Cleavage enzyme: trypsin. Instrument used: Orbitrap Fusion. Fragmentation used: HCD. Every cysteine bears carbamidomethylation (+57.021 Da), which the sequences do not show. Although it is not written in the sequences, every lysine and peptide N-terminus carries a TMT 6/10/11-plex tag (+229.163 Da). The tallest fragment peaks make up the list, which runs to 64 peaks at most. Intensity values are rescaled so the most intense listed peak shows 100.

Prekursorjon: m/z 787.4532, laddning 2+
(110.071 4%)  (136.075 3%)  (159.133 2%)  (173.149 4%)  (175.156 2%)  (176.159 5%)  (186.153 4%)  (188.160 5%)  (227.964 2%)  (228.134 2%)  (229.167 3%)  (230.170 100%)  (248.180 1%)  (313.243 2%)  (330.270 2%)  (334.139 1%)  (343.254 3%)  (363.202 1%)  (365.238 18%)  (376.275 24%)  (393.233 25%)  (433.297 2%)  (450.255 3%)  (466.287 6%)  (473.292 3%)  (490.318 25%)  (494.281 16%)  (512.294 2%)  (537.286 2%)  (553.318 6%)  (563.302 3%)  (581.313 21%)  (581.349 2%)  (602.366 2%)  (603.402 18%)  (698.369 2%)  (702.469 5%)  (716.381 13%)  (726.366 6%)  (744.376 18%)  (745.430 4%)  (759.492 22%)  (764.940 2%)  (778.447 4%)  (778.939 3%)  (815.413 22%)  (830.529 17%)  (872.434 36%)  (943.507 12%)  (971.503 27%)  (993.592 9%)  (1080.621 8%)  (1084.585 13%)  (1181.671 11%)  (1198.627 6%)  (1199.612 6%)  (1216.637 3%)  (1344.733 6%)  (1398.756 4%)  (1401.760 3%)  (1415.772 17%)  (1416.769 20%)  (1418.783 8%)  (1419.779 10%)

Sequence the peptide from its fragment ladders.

The precursor appears at m/z 787.4532 with charge 2+; its neutral mass is 1572.892 Da.

Take water plus a proton (19.018) as the start and read the y series from the C-terminus:
y1 376.275: +357.257 = K(+229.16)
y2 490.318: +114.043 = N
y3 603.402: +113.084 = L/I
y4 702.469: +99.067 = V
y5 759.492: +57.023 = G
y6 830.529: +71.037 = A
y7 993.592: +163.063 = Y
y8 1080.621: +87.029 = S
y9 1181.671: +101.050 = T
MH+ exceeds the last y ion by 392.23, corresponding to Y with the terminal +229.16

With a proton (1.007) as the starting point, the b ladder from the N-terminus reads:
b1 393.233: +392.226 = Y with the terminal +229.16
b2 494.281: +101.048 = T
b3 581.313: +87.032 = S
b4 744.376: +163.063 = Y
b5 815.413: +71.037 = A
b6 872.434: +57.021 = G
b7 971.503: +99.069 = V
b8 1084.585: +113.082 = L/I
b9 1198.627: +114.042 = N
Last b -> MH+ - H2O (whole peptide): 357.26 = K(+229.16)

The peptide matched here is YTSYAGVINK; its mass is calculated as 1572.892 Da. Telling L from I takes more than these masses.

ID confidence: firm, 99%
Ions assigned:
imm(Y): 136.08
internal IN: 228.13
cleaved tag: 230.17
a1: 365.24
y1: 376.28
b1: 393.23
a2: 466.29
y2-NH3: 473.29
y2: 490.32
b2: 494.28
a3: 553.32
b3-H2O: 563.30
b3: 581.31
y3: 603.40
y4: 702.47
a4: 716.38
b4-H2O: 726.37
b4: 744.38
y5: 759.49
precursor-H2O²⁺: 778.45
precursor-NH3²⁺: 778.94
b5: 815.41
y6: 830.53
b6: 872.43
a7: 943.51
b7: 971.50
y7: 993.59
y8: 1080.62
b8: 1084.59
y9: 1181.67
b9: 1198.63